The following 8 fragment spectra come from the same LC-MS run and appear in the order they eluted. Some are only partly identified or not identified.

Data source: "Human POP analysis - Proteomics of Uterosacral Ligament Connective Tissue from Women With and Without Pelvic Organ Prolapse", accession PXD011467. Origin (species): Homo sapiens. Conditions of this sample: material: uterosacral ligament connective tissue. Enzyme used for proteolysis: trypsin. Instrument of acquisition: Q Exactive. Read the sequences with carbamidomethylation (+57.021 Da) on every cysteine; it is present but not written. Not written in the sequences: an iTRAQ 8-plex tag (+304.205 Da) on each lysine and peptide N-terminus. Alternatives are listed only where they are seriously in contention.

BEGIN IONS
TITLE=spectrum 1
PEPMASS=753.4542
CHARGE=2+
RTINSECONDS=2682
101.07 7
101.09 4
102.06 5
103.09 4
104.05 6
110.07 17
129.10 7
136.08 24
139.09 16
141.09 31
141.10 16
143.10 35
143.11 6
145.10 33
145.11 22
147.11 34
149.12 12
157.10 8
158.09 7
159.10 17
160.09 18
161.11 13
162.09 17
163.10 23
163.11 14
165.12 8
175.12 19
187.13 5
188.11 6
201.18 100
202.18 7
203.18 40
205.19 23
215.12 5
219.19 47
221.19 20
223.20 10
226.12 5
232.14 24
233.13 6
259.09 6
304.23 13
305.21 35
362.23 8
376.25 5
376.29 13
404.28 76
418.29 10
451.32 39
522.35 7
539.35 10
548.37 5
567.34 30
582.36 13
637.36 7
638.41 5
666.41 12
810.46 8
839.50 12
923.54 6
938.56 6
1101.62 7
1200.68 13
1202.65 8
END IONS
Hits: {"VYVSGLMK as its M+1 isotope": "99%"}
Calculated mass: 1503.8944 Da; Explained intensity: 28%; Bond coverage: 6 of 7
Annotated peaks: 104.05 -> M immonium | 136.08 -> Y immonium | 305.21 -> whole tag | 376.29 -> a1 | 404.28 -> b1 | 451.32 -> y1 | 539.35 -> a2 | 567.34 -> b2 | 582.36 -> y2 | 638.41 -> a3 | 666.41 -> b3 | 810.46 -> b5 | 839.50 -> y5 | 923.54 -> b6 | 938.56 -> y6 | 1101.62 -> y7

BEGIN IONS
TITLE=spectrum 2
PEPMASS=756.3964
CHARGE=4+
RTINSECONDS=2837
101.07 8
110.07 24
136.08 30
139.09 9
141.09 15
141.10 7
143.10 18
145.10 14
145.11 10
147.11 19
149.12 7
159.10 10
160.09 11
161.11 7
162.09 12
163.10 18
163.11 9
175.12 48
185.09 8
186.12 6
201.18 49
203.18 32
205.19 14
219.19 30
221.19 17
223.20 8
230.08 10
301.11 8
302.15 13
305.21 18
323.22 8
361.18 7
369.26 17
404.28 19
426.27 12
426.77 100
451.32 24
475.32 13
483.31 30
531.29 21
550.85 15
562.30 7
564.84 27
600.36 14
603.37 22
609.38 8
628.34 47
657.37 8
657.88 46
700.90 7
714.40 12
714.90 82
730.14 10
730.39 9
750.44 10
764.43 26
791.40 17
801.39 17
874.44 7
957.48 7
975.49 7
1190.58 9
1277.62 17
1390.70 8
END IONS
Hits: unassigned

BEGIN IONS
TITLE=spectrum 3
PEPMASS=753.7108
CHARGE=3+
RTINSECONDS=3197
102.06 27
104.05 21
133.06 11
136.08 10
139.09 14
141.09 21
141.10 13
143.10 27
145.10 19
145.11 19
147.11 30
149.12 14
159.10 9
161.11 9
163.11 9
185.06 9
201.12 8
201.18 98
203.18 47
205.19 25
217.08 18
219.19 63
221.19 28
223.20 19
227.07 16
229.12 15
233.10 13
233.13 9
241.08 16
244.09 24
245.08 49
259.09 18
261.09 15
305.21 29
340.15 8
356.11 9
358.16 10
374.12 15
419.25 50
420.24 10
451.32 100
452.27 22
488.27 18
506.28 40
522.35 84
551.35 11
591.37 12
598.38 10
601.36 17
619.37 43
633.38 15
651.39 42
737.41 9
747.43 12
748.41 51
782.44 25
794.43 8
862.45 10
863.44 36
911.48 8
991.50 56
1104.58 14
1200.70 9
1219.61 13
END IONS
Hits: {"NSLQ[Deamidated]DQLDEEMEAK": "90%", "NSLQDQ[Deamidated]LDEEMEAK": "5%"}
The doubt is over which residue is modified.
Calculated mass: 2258.1198 Da; Precursor error: -4.1 ppm; Explained intensity: 59%; Bond coverage: 13 of 13
Annotated peaks (top candidate): 102.06 -> E immonium | 104.05 -> M immonium | 201.12 -> internal SL | 217.08 -> internal Q[Deamidated]D-CO | 229.12 -> internal LD | 233.10 -> internal EM-CO | 241.08 -> internal EE-H2O | 244.09 -> internal DQ | 245.08 -> internal Q[Deamidated]D | 259.09 -> internal EE | 261.09 -> internal EM | 305.21 -> whole tag | 356.11 -> internal DEE-H2O | 358.16 -> internal LQ[Deamidated]D | 374.12 -> internal DEE | 419.25 -> b1 | 451.32 -> y1 | 488.27 -> b2-H2O | 506.28 -> b2 | 522.35 -> y2 | 591.37 -> a3 | 601.36 -> b3-H2O | 619.37 -> b3 | 633.38 -> y3-H2O | 651.39 -> y3 | 748.41 -> b4 | 782.44 -> y4 | 863.44 -> b5 | 911.48 -> y5 | 991.50 -> b6 | 1104.58 -> b7 | 1219.61 -> b8

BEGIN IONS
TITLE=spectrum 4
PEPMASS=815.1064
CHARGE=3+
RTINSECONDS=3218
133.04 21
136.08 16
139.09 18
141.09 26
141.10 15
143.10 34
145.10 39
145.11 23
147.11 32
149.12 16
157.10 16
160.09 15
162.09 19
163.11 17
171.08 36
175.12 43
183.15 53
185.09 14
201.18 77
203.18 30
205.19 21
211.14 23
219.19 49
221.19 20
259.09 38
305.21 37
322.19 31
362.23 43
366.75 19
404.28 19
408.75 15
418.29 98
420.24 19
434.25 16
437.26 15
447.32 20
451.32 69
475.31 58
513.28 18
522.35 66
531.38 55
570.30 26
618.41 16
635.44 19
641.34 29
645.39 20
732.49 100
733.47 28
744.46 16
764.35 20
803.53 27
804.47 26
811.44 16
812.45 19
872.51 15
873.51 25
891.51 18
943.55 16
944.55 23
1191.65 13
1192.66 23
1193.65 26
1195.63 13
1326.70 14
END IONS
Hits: {"IISN[Deamidated]ASCTTNCLAPLAK": "95%"}
Calculated mass: 2442.3072 Da; Precursor error: -4.0 ppm; Explained intensity: 32%; Bond coverage: 10 of 16
Annotated peaks: 133.04 -> C(cam) immonium | 305.21 -> whole tag | 366.75 -> y4++ | 418.29 -> b1 | 451.32 -> y1 | 522.35 -> y2 | 531.38 -> b2 | 618.41 -> b3 | 635.44 -> y3 | 732.49 -> y4 | 803.53 -> y5 | 804.47 -> b5 | 873.51 -> b6-H2O | 891.51 -> b6

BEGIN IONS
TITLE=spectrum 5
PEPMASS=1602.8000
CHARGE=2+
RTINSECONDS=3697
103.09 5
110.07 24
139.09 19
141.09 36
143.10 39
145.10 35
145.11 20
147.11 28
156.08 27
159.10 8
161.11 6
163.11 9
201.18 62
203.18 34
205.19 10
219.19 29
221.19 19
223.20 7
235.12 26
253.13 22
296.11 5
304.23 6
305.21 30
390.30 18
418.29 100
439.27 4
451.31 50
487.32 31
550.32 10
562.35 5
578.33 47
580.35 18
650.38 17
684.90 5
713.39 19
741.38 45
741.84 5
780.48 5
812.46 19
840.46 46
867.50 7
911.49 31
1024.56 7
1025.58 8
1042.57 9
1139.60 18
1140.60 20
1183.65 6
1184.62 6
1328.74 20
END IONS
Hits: {"LCYVALDFEQEM[Oxidation]AMAASSSSLEK": "75%", "LCYVALDFEQEM[Oxidation]ATVASSSSLEK as its M+2 isotope": "10%"}
More than one sequence is compatible with the scan.
Annotated peaks (top candidate): 390.30 -> a1 | 418.29 -> b1 | 451.31 -> y1 | 550.32 -> a2 | 562.35 -> y2-H2O | 578.33 -> b2 | 580.35 -> y2 | 713.39 -> a3 | 741.38 -> b3 | 780.48 -> y4 | 812.46 -> a4 | 840.46 -> b4 | 867.50 -> y5 | 911.49 -> b5 | 1024.56 -> y7-NH3 | 1139.60 -> b7 | 1183.65 -> y9

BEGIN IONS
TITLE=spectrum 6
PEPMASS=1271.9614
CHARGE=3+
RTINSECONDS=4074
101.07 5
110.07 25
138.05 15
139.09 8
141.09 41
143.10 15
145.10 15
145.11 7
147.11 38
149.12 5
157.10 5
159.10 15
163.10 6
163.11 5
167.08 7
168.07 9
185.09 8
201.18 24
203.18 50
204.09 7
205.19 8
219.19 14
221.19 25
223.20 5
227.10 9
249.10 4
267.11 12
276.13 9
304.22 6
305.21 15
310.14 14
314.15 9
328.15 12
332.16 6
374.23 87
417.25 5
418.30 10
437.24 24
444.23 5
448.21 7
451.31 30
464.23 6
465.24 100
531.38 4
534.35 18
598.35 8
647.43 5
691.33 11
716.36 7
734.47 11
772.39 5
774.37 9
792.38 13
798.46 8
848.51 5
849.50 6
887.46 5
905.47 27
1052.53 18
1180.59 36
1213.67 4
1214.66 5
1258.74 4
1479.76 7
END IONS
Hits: {"CPETLFQPSFIGMESAGIHETTYNSIM[Oxidation]K as its M+1 isotope": "90%"}
Calculated mass: 3811.8721 Da; Explained intensity: 44%; Bond coverage: 10 of 27
Annotated peaks: 101.07 -> Q immonium | 110.07 -> H immonium | 310.14 -> internal PET-H2O | 314.15 -> internal PSF-H2O | 328.15 -> internal PET | 332.16 -> internal PSF | 437.24 -> a1 | 451.31 -> y1 | 465.24 -> b1 | 534.35 -> y2-CH4SO | 598.35 -> y2 | 647.43 -> y3-CH4SO | 691.33 -> b3 | 734.47 -> y4-CH4SO | 772.39 -> y10++ | 774.37 -> b4-H2O | 792.38 -> b4 | 798.46 -> y4 | 848.51 -> y5-CH4SO | 887.46 -> b5-H2O | 905.47 -> b5 | 1052.53 -> b6 | 1180.59 -> b7 | 1213.67 -> y8-CH4SO | 1479.76 -> y10-CH4SO

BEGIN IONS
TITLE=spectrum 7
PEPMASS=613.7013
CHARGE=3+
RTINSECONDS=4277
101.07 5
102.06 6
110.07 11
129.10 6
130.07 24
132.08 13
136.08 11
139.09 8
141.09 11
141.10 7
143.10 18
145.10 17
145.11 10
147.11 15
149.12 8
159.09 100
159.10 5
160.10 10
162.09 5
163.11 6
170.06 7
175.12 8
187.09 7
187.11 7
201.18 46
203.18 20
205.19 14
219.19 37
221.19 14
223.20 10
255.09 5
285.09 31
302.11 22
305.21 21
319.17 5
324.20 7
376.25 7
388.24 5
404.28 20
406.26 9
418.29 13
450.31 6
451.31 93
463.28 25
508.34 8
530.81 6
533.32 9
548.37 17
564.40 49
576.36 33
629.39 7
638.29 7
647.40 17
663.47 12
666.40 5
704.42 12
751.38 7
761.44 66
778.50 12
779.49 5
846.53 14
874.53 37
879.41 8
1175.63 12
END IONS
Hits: {"TGIAGGLWDVLK as its M+1 isotope": "99%"}
Calculated mass: 1837.0923 Da; Explained intensity: 53%; Bond coverage: 11 of 11
Annotated peaks: 159.09 -> W immonium | 160.10 -> W immonium isotope | 302.11 -> internal WD | 305.21 -> whole tag | 406.26 -> b1 | 451.31 -> y1 | 463.28 -> b2 | 548.37 -> a3 | 564.40 -> y2 | 576.36 -> b3 | 629.39 -> b4-H2O | 647.40 -> b4 | 663.47 -> y3 | 704.42 -> b5 | 761.44 -> b6 | 778.50 -> y4 | 846.53 -> a7 | 874.53 -> b7 | 1175.63 -> b9

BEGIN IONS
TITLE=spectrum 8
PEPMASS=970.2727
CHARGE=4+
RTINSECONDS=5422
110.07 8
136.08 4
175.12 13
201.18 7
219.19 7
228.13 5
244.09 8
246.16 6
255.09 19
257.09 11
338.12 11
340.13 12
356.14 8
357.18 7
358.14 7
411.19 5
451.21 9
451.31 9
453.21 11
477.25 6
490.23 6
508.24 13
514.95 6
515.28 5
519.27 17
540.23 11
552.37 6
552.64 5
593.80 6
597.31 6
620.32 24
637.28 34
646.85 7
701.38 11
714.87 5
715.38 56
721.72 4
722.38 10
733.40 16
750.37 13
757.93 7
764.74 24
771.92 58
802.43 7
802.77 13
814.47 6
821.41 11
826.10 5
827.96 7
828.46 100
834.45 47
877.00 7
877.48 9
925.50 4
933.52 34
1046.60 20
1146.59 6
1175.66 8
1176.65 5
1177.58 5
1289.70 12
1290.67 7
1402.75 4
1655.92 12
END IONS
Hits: {"SGNTFRPEVHLLPPPSEELALNELVTLTCLAR": "99%"}
Calculated mass: 3877.0715 Da; Precursor error: -2.5 ppm; Explained intensity: 70%; Bond coverage: 19 of 31
Annotated peaks: 110.07 -> H immonium | 175.12 -> y1 | 228.13 -> internal LN | 244.09 -> internal NE | 246.16 -> y2 | 357.18 -> internal LNE | 411.19 -> internal PPSE | 477.25 -> b10+++ | 508.24 -> internal PPPSE | 514.95 -> b11+++ | 519.27 -> y4 | 540.23 -> internal PPSEE | 552.64 -> b12+++ | 597.31 -> b8++ | 620.32 -> y5 | 637.28 -> internal PPPSEE | 646.85 -> b9++ | 715.38 -> b10++ | 721.72 -> b17+++ | 733.40 -> y6 | 764.74 -> b18+++ | 771.92 -> b11++ | 802.43 -> b19+++ | 802.77 -> b19+++ isotope | 826.10 -> b20+++ | 828.46 -> b12++ | 834.45 -> y7 | 877.00 -> b13++ | 933.52 -> y8 | 1046.60 -> y9 | 1289.70 -> y11 | 1655.92 -> b12